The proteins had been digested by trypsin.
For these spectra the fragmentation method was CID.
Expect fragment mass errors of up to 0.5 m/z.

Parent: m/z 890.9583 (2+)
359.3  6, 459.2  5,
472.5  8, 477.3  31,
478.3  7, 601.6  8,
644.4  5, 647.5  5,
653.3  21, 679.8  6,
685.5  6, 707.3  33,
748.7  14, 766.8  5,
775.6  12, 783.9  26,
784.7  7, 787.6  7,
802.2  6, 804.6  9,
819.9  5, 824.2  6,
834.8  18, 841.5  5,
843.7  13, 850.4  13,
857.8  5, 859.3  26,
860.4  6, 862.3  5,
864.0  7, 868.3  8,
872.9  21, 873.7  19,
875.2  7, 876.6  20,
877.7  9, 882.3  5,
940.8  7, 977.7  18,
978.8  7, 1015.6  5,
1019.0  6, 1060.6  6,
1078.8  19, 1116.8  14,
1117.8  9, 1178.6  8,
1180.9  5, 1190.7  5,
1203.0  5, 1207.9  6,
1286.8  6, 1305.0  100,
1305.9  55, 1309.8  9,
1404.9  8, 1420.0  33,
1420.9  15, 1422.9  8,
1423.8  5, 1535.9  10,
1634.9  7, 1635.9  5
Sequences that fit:
#1 LTM(ox)DPETTQFELLVK: very high
Formula: C79H129N17O27S
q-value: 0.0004
Protein: Uncharacterized protein (SAMN02745229_03863, A0A1M6F7G9)
Residues: 74-88
Neutral mass: 1779.902 Da
Fragment assignments:
359.3  6 [y3], 459.2  5 [b4-H2O],
472.5  8 [y4], 477.3  31 [b4],
478.3  7 [b4 iso1], 601.6  8 [y5],
644.4  5 [n/a], 647.5  5 [n/a],
653.3  21 [y11²⁺], 679.8  6 [n/a],
685.5  6 [b6-H2O], 707.3  33 [n/a],
748.7  14 [y6], 766.8  5 [n/a],
775.6  12 [n/a], 783.9  26 [y13²⁺],
784.7  7 [n/a], 787.6  7 [n/a],
802.2  6 [n/a], 804.6  9 [b7],
819.9  5 [n/a], 824.2  6 [n/a],
834.8  18 [y14²⁺], 841.5  5 [n/a],
843.7  13 [n/a], 850.4  13 [n/a],
857.8  5 [n/a], 859.3  26 [n/a],
860.4  6 [n/a], 862.3  5 [n/a],
864.0  7 [n/a], 868.3  8 [n/a],
872.9  21 [n/a], 873.7  19 [n/a],
875.2  7 [n/a], 876.6  20 [y7],
877.7  9 [y7 iso1], 882.3  5 [precursor-H2O²⁺],
940.8  7 [n/a], 977.7  18 [y8],
978.8  7 [y8 iso1], 1015.6  5 [b9-H2O],
1019.0  6 [n/a], 1060.6  6 [y9-H2O],
1078.8  19 [y9], 1116.8  14 [n/a],
1117.8  9 [n/a], 1178.6  8 [n/a],
1180.9  5 [b10], 1190.7  5 [y10-NH3],
1203.0  5 [n/a], 1207.9  6 [y10],
1286.8  6 [y11-H2O], 1305.0  100 [y11],
1305.9  55 [y11 iso1], 1309.8  9 [b11],
1404.9  8 [b12-H2O], 1420.0  33 [y12],
1420.9  15 [y12 iso1], 1422.9  8 [b12],
1423.8  5 [b12 iso1], 1535.9  10 [b13],
1634.9  7 [b14], 1635.9  5 [b14 iso1]